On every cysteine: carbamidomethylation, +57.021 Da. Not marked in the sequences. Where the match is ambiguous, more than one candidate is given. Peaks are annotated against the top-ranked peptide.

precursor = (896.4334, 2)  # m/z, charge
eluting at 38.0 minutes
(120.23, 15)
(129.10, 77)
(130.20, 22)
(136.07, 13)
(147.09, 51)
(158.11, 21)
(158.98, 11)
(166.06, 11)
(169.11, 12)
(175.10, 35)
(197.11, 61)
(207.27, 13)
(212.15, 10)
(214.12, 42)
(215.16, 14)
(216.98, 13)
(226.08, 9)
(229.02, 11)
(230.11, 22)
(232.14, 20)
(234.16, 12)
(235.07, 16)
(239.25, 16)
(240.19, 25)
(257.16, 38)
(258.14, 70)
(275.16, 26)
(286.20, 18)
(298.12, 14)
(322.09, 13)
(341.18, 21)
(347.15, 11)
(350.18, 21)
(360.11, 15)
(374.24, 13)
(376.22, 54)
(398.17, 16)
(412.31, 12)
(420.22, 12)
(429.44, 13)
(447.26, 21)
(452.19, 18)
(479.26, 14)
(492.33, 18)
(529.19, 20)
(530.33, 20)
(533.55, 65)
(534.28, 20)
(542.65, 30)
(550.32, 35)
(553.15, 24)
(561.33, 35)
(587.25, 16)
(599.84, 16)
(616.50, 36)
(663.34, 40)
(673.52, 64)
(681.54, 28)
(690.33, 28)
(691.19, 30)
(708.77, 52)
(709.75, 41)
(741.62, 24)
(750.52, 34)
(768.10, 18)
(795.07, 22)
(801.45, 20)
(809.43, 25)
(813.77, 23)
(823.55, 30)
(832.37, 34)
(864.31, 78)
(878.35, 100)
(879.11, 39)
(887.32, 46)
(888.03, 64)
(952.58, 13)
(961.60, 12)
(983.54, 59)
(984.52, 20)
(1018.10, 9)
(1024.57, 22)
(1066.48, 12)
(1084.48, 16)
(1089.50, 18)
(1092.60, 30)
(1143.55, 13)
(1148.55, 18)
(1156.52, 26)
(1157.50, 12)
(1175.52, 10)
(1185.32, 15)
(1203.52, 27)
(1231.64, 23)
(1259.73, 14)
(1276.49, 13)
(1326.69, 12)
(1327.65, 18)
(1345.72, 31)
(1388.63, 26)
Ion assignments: 147.09 is y1 +K, 275.16 is y2 +Q, 376.22 is y3 +T, 447.26 is y4 +A, 809.43 is y7 +TFN, 214.12 is b2 +GR, 983.54 is b8, 1084.48 is b9 +T, 1345.72 is b11 +FN, 129.10 is y1-18, 257.16 is y2-18, 258.14 is y2-17, 690.33 is y6-18, 197.11 is b2-17, 1066.48 is b9-18, 420.22 is a4, 1388.63 is a12, 561.33 is y5 or b5, 616.50 is y10(2+) or b10(2+), 1231.64 is y10 or b10, 1327.65 is b11-18 or y11-17, 887.32 is precursor-18(2+), 120.23 is imm. F, 984.52 is b8 M+1
Top hit: GRPHLCFDTFNATQK
How sure: 0.99
Modified residues: only the fixed ones | Cleavages seen: 7 of 14 | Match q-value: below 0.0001 | Protein match: Zinc-dependent alcohol dehydrogenase AdhE2 (adhE2, I7GBX4) | Protein's organism: Mycolicibacterium smegmatis | Neutral mass: 1790.852 Da | Residues whose order the peaks leave open: G1-R2, P3-D8, F10-N11

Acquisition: Organism of origin: Mycolicibacterium smegmatis. Recorded for this sample: material: whole cells; medium: Middlebrook 7H9; time: mid-exponential phase (OD600 0.8); genotype: nagA deletion mutant. The proteins had been digested by trypsin. Measured on Orbitrap Fusion. Fragment m/z values are accurate only to about 0.5.